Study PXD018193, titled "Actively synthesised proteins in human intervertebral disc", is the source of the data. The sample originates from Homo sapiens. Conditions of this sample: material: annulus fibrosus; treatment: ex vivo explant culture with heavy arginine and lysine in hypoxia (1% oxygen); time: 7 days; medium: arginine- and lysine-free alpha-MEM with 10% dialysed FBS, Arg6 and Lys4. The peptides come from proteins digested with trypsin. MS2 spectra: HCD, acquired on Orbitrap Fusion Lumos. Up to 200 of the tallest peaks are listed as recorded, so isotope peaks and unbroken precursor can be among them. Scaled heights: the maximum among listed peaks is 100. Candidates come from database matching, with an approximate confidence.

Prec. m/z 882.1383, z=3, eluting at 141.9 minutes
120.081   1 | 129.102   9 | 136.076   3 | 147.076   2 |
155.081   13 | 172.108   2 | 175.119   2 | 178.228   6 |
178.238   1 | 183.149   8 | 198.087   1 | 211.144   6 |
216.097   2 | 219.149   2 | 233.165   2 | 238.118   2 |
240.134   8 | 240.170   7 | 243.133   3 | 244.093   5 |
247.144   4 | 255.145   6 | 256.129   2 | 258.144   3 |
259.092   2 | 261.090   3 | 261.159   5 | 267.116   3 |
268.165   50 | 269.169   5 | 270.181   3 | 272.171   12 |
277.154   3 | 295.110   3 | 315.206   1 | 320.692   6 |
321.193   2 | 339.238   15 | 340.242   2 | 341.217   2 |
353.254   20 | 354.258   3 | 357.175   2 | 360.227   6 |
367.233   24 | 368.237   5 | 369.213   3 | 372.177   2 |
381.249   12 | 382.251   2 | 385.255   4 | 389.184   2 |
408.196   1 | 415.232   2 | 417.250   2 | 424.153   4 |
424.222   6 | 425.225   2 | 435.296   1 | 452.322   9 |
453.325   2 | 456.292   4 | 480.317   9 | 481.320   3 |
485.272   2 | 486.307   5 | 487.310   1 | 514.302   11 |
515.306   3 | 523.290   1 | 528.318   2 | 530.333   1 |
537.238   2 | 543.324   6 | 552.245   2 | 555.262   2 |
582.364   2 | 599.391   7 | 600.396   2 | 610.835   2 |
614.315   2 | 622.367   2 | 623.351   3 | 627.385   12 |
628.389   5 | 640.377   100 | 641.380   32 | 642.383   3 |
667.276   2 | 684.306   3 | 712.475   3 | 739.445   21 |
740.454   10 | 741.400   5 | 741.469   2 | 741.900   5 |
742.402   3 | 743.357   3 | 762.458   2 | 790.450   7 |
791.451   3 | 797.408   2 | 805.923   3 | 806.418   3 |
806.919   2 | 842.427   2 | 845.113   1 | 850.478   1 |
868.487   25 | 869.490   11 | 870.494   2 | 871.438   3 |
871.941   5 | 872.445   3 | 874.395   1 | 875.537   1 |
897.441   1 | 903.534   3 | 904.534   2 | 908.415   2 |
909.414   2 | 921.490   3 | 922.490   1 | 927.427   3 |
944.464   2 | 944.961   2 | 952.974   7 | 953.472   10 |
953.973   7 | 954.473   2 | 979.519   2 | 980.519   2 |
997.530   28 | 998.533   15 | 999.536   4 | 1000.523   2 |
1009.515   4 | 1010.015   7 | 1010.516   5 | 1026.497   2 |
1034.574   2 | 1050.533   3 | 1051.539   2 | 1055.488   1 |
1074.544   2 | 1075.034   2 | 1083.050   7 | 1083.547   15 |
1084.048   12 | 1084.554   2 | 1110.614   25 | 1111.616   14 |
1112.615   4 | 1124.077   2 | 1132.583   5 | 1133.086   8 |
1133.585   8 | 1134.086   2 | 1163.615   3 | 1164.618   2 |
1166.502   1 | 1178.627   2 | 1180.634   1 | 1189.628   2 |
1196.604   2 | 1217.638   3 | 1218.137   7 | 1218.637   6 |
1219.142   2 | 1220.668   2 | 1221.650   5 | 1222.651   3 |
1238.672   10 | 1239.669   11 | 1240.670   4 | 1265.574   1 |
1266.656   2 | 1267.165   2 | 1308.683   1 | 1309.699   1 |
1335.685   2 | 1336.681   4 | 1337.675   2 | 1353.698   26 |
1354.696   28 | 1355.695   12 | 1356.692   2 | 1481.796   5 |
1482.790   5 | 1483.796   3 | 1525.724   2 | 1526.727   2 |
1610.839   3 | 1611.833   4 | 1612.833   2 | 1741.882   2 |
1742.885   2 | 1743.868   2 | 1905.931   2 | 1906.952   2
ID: LPGLVFLYMEKN(+0.98)QLEEVPSALPR - 90% or LPGLVFLYMEKNQ(+0.98)LEEVPSALPR - 10%
Too few site-determining ions to place the modification firmly.
Modified residues: deamidation on N12
Bonds covered: 21 of 22
From protein: Prolargin (PRELP, P51888)
Residues: 149-171
Taxon: Homo sapiens
Observed mass: 2643.393 Da
Assignments (best match): 120.081 = immonium F, 136.076 = immonium Y, 155.081 = internal-PG, 175.119 = y1+, 183.149 = a2+, 211.144 = b2+, 216.097 = internal-N(+0.98)Q-CO, 219.149 = internal-VF-CO, 233.165 = internal-FL-CO, 238.118 = internal-PSA-H2O, 240.134 = internal-EK-H2O, 240.170 = a3+, 243.133 = internal-LE, 244.093 = internal-N(+0.98)Q, 247.144 = internal-VF, 255.145 = y2-NH3+, 256.129 = internal-PSA, 258.144 = internal-EK, 259.092 = internal-EE, 261.090 = internal-ME, 261.159 = internal-FL, 267.116 = internal-YM-CO, 268.165 = b3+, 269.169 = b3+ 13C, 270.181 = internal-GLV, 272.171 = y2+, 277.154 = internal-LY, 295.110 = internal-YM, 320.692 = y6++, 321.193 = y6++ 13C, 353.254 = a4+, 354.258 = a4+ 13C, 357.175 = internal-N(+0.98)QL, 360.227 = internal-LVF, 367.233 = internal-PGLV, 368.237 = internal-PGLV 13C, 369.213 = internal-PSAL, 372.177 = internal-LEE, 381.249 = b4+, 382.251 = b4+ 13C, 385.255 = y3+, 389.184 = internal-MEK, 408.196 = internal-LYM, 417.250 = internal-GLVF, 424.153 = internal-YME, 424.222 = internal-FLY, 425.225 = internal-FLY 13C, 452.322 = a5+, 453.325 = a5+ 13C, 456.292 = y4+, 480.317 = b5+, 481.320 = b5+ 13C, 485.272 = internal-KN(+0.98)QL, 514.302 = internal-PGLVF, 515.306 = internal-PGLVF 13C, 523.290 = internal-VFLY, 537.238 = internal-LYME, 543.324 = y5+, 552.245 = internal-YMEK, 555.262 = internal-FLYM, 599.391 = a6+, 600.396 = a6+ 13C, 610.835 = y11-H2O++, 622.367 = y6-H2O+, 623.351 = y6-NH3+, 627.385 = b6+, 628.389 = b6+ 13C, 640.377 = y6+, 641.380 = y6+ 13C, 642.383 = y6+ 13C2, 739.445 = y7+, 740.454 = y7+ 13C, 741.400 = y13++, 741.900 = y13++ 13C, 742.402 = y13++ 13C2, 797.408 = y14-NH3++, 805.923 = y14++, 806.418 = y14++ 13C, 806.919 = y14++ 13C2, 850.478 = y8-H2O+, 868.487 = y8+, 869.490 = y8+ 13C, 870.494 = y8+ 13C2, 871.438 = y15++, 871.941 = y15++ 13C, 872.445 = y15++ 13C2, 875.537 = a8+, 903.534 = b8+, 904.534 = b8+ 13C, 952.974 = y16++, 953.472 = y16++ 13C, 953.973 = y16++ 13C2, 954.473 = y16++ 13C3, 979.519 = y9-H2O+, 980.519 = y9-H2O+ 13C, 997.530 = y9+, 998.533 = y9+ 13C, 999.536 = y9+ 13C2, 1009.515 = y17++, 1010.015 = y17++ 13C, 1010.516 = y17++ 13C2, 1034.574 = b9+, 1074.544 = y18-NH3++, 1083.050 = y18++, 1083.547 = y18++ 13C, 1084.048 = y18++ 13C2, 1084.554 = y18++ 13C3, 1110.614 = y10+, 1111.616 = y10+ 13C, 1112.615 = y10+ 13C2, 1124.077 = y19-NH3++, 1132.583 = y19++, 1133.086 = y19++ 13C, 1133.585 = y19++ 13C2, 1134.086 = y19++ 13C3, 1163.615 = b10+, 1164.618 = b10+ 13C, 1217.638 = y21++, 1218.137 = y21++ 13C, 1218.637 = y21++ 13C2, 1219.142 = y21++ 13C3, 1220.668 = y11-H2O+, 1221.650 = y11-NH3+, 1222.651 = y11-NH3+ 13C, 1238.672 = y11+, 1239.669 = y11+ 13C, 1240.670 = y11+ 13C2, 1335.685 = y12-H2O+, 1336.681 = y12-NH3+, 1337.675 = y12-NH3+ 13C, 1353.698 = y12+, 1354.696 = y12+ 13C, 1355.695 = y12+ 13C2, 1356.692 = y12+ 13C3, 1481.796 = y13+, 1482.790 = y13+ 13C, 1483.796 = y13+ 13C2, 1610.839 = y14+, 1611.833 = y14+ 13C, 1612.833 = y14+ 13C2, 1741.882 = y15+, 1742.885 = y15+ 13C